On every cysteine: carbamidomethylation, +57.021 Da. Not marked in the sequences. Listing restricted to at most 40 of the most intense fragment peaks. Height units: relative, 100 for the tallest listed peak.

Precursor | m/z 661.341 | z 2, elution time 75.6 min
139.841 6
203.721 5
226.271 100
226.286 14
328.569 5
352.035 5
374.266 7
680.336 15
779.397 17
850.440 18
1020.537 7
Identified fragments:
680.336 → y5
779.397 → y6 +V
850.440 → y7 +A
1020.537 → y9 +GL
Top hit: VSDGLAVLYNDR, probability 90%
Matched intensity: 28%
Bonds covered: 4 of 11
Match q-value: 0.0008
Source protein: Phosphodiesterase (CHLRE_07g342350v5, A0A2K3DKM3)
Measured neutral mass: 1320.667 Da
Order taken from the database: V1-D3, G4-L5, L8-R12

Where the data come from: Species in the dataset: Synechocystis sp. PCC 6803 and Chlamydomonas reinhardtii. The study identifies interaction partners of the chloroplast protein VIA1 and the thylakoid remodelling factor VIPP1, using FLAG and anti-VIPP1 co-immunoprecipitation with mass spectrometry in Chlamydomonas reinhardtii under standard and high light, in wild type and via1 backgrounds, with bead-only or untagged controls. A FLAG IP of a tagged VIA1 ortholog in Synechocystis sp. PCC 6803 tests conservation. Sample details: extract: co-immunoprecipitation eluate, in-gel trypsin digest. Proteins were proteolysed with trypsin. Fragmentation mode: HCD.